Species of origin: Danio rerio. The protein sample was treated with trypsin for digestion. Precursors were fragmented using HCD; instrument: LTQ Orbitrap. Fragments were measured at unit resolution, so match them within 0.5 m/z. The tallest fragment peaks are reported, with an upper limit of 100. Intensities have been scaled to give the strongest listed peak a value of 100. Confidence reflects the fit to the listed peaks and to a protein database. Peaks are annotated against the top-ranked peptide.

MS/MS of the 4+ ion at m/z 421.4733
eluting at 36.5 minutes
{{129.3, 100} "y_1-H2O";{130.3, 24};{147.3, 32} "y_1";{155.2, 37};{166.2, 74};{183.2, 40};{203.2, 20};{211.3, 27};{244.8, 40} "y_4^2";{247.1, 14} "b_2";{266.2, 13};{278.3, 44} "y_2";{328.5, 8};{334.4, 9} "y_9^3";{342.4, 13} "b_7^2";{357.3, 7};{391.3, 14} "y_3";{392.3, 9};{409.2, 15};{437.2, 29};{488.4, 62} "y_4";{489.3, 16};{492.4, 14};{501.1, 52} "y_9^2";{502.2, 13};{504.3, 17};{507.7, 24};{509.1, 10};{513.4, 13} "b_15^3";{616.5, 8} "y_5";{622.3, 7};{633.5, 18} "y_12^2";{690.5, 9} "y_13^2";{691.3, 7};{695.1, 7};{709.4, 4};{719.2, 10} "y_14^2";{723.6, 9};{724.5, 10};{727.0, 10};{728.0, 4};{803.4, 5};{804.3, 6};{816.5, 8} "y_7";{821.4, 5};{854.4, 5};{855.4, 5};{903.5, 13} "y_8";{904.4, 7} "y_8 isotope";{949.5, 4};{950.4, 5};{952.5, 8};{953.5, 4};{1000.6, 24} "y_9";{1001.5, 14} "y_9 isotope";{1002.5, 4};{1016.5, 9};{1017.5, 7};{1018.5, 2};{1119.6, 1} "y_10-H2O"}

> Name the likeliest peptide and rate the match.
{"VM[Oxidation]GNAGHPSSLKPIMK": "secure, 99%"}

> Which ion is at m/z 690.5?
The peak at m/z 690.5 is y_13^2: the last 13 residues (NAGHPSSLKPIMK), charge 2+.